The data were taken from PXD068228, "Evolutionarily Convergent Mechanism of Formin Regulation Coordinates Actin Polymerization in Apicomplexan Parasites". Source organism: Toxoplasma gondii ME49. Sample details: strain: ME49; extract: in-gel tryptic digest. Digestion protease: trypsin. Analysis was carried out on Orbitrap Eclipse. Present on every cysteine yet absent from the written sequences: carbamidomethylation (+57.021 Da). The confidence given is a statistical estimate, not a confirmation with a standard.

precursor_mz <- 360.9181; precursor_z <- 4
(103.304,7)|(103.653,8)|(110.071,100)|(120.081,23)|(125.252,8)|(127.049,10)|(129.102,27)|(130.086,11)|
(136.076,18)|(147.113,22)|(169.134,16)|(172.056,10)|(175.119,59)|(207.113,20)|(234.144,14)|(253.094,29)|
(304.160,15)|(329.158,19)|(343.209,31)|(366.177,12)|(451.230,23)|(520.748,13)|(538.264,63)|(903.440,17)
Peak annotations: y1 at 175.119, y2 at 304.160, y3 at 451.230, y4 at 538.264, y7 at 903.440, y8^2+ at 520.748, y5-18^2+ at 329.158, int. HD at 253.094, int. HDL at 366.177, immonium H at 110.071, immonium F at 120.081
Best match: EGDVHDLHSFER [very high, 99%]
Modified residues: none; Theoretical neutral mass: 1439.6430 Da; Precursor mass error: +0.2 ppm; Bonds covered: 6 of 11; From protein: Inosine-5'-monophosphate dehydrogenase (Q4VRV8); Position in protein: 536-547; Organism: Toxoplasma gondii; Observed mass: 1439.643 Da; Order not fixed by the main ion series: E1-V4, D6-H8